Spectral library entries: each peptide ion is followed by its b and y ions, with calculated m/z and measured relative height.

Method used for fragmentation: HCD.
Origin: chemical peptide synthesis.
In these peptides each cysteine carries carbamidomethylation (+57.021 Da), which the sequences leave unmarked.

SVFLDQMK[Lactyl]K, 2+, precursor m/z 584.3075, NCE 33
147.113 [25] y1
187.108 [53] b2
334.176 [24] b3
347.229 [44] y2
417.723 [2] y6^2
447.260 [1] b4
478.269 [27] y3
491.257 [5] y7^2
562.287 [2] b5
606.328 [26] y4
721.355 [100] y5
834.439 [72] y6
981.507 [91] y7

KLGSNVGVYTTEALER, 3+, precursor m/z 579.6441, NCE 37
175.119 [32] y1
242.186 [2] b2
299.208 [2] b3
304.162 [11] y2
328.690 [8] b7^2
386.240 [1] b4
417.246 [20] y3
488.283 [68] y4
500.283 [25] b5
617.325 [58] y5
656.373 [100] b7
718.373 [71] y6
755.441 [52] b8
819.421 [58] y7
918.504 [9] b9
982.484 [32] y8
1081.552 [4] y9
1138.574 [4] y10

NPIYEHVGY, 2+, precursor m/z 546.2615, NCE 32
182.081 [62] y1
212.103 [24] b2
239.103 [43] y2
325.187 [37] b3
338.171 [16] y3
377.680 [9] b6^2
475.230 [64] y4
489.240 [52] y8^2
604.273 [52] y5
617.293 [7] b5
754.352 [14] b6
767.336 [100] y6
880.420 [32] y7
977.473 [4] y8

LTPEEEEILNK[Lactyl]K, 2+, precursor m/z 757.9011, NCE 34
147.113 [13] y1
215.139 [19] b2
347.229 [35] y2
461.272 [45] y3
574.356 [46] y4
650.835 [100] y10^2
687.440 [30] y5
699.320 [4] b6
701.359 [7] y11^2
816.483 [23] y6
945.525 [25] y7
1074.568 [64] y8
1203.610 [48] y9
1300.663 [46] y10

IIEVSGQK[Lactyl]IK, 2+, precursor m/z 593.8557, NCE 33
147.113 [7] y1
227.175 [44] b2
260.197 [4] y2
356.218 [24] b3
366.716 [2] y6^2
416.250 [2] y7^2
455.286 [2] b4
460.313 [16] y3
588.372 [4] y4
645.393 [20] y5
732.425 [64] y6
831.493 [48] y7
960.536 [100] y8
1073.620 [13] y9

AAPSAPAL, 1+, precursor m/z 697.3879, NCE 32
143.081 [1] b2
203.139 [4] y2
240.134 [6] b3
300.192 [100] y3
327.166 [14] b4
371.229 [15] y4
398.203 [13] b5
495.256 [2] b6
555.314 [32] y6
566.293 [1] b7

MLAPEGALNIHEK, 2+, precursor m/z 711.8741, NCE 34
147.113 [13] y1
245.132 [86] b2
276.155 [14] y2
316.169 [31] b3
413.214 [38] y3
413.222 [38] b4
441.246 [3] y8^2
505.767 [3] y9^2
526.298 [11] y4
554.293 [100] y10^2
589.812 [18] y11^2
640.341 [18] y5
753.425 [19] y6
824.462 [10] y7
881.484 [79] y8
1010.527 [46] y9
1010.534 [46] b10
1107.579 [99] y10
1178.616 [23] y11
1291.700 [4] y12

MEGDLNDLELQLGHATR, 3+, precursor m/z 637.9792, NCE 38
175.119 [24] y1
242.635 [4] y4^2
261.090 [42] b2
271.146 [5] y5^2
276.167 [12] y2
318.112 [10] b3
327.688 [3] y6^2
347.204 [30] y3
433.139 [13] b4
448.259 [3] y8^2
484.263 [27] y4
541.284 [100] y5
626.836 [3] y11^2
654.368 [74] y6
775.293 [9] b7
782.427 [76] y7
895.511 [88] y8
1024.553 [73] y9
1137.637 [27] y10
1252.664 [24] y11
1366.707 [20] y12

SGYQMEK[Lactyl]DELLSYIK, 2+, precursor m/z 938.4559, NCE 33
147.113 [67] y1
260.197 [38] y2
308.124 [56] b3
423.260 [27] y3
436.183 [38] b4
510.292 [100] y4
567.223 [16] b5
623.376 [40] y5
736.460 [23] y6
865.503 [32] y7
980.530 [61] y8
1180.646 [88] y9
1309.689 [87] y10
1440.729 [73] y11

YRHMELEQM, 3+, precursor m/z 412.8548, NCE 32
150.058 [40] y1
229.119 [8] b3^2
294.639 [9] b4^2
320.172 [21] b2
359.160 [100] b5^2
415.703 [44] b6^2
457.231 [53] b3
480.224 [16] b7^2
588.271 [26] b4
717.314 [100] b5
830.398 [23] b6
959.440 [14] b7

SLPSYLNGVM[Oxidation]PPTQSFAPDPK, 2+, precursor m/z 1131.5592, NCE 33
147.113 [11] y1
201.123 [9] b2
244.166 [14] y2
298.176 [6] b3
832.420 [100] b8
931.488 [14] b9
1078.524 [14] b10

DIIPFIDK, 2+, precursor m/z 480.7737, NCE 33
147.113 [13] y1
229.118 [63] b2
262.140 [36] y2
310.176 [11] y5^2
342.202 [2] b3
366.718 [1] y6^2
375.224 [34] y3
522.292 [19] y4
586.324 [5] b5
619.345 [100] y5
732.429 [34] y6